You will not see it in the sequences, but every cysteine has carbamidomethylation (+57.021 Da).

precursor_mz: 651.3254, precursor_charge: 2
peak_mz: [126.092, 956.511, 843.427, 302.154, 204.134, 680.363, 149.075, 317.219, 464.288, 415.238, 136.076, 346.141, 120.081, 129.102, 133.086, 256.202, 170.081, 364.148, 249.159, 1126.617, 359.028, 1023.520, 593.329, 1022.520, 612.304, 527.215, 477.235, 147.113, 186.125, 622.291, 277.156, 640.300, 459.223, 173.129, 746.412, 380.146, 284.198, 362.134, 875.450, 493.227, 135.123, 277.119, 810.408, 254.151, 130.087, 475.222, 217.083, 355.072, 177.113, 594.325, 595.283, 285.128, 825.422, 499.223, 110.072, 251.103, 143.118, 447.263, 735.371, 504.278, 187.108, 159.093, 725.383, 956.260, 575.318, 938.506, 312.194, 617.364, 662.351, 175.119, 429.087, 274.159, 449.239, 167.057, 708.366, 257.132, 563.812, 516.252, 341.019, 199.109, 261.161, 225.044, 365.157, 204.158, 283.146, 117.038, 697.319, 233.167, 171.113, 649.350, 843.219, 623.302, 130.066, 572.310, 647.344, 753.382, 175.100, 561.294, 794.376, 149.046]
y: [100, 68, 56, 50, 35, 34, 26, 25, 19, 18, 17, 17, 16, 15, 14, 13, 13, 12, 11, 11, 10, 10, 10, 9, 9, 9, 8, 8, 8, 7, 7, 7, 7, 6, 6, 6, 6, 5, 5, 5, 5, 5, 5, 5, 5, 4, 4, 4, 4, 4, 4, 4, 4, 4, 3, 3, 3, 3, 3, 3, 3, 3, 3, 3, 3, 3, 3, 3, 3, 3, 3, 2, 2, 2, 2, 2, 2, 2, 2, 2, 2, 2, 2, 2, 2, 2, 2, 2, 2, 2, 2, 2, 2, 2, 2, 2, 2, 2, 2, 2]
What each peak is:
ion	m/z
imm. F	120.081
y1-H2O	129.102
y1-NH3	130.087
imm. Y	136.076
y1	147.113
y2-H2O	186.125
y2-NH3	187.108
y2	204.134
y3	317.219
b2	346.141
internal-YSE-H2O	362.134
internal-SEF	364.148
internal-YSE	380.146
y4-NH3	447.263
b3	459.223
y4	464.288
internal-SEFL	477.235
b7++	493.227
internal-YSEF	527.215
y5-H2O	575.318
y5	593.329
b4	622.291
y6-H2O	662.351
y6	680.363
y7-H2O	825.422
y7	843.427
y8-H2O	938.506
y8	956.511
Interpretation: MK[Malonyl]LYSEFLGK, confident
Modified residues: malonylation on K2
Matched intensity: 46%
Observed mass: 1300.636 Da
Apparently also in the isolation window: LYFEELSLER, 2+, precursor 649.84. Ions: y1 175.119, b2 277.156, y4 504.278, y5 617.364, y7 875.450, y8 1022.520

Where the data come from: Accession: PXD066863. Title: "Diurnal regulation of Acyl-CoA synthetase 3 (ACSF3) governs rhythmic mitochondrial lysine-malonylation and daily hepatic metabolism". The biological material was derived from Mus musculus. Sample conditions: material: liver; genotype: Acsf3 knockdown (sh-Acsf3); time: 21 hour; extract: anti-malonyl-lysine antibody enrichment; spike-in: heavy SILAC liver reference mix. Proteolysis was carried out with trypsin. The measurements used Orbitrap Exploris 480 as the mass spectrometer and HCD for fragmentation.